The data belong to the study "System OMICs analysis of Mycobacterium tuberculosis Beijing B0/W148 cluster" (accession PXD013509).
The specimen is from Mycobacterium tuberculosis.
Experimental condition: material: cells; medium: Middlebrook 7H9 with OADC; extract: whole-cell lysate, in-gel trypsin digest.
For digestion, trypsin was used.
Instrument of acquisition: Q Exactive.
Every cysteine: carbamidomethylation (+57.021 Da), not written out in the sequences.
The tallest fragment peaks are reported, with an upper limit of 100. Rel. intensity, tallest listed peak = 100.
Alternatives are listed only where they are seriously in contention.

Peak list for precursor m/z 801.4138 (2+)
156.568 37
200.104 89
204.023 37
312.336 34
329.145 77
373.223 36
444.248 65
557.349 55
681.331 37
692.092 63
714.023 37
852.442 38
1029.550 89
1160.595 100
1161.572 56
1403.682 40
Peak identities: y3 at 373.223; y4 at 444.248; y5 at 557.349; y9 at 1029.550; y10 at 1160.595; b2 at 200.104; b3 at 329.145
Candidate: AQEIMTELEIAPTR 99%
Modified residues: none
Theoretical neutral mass: 1600.8131 Da
Precursor mass error: -0.0 ppm
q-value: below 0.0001
Protein match: Integration host factor (mihF, P71658)
Organism: Mycobacterium tuberculosis
Residues the ladder does not order: A1-Q2, T6-E9, P12-R14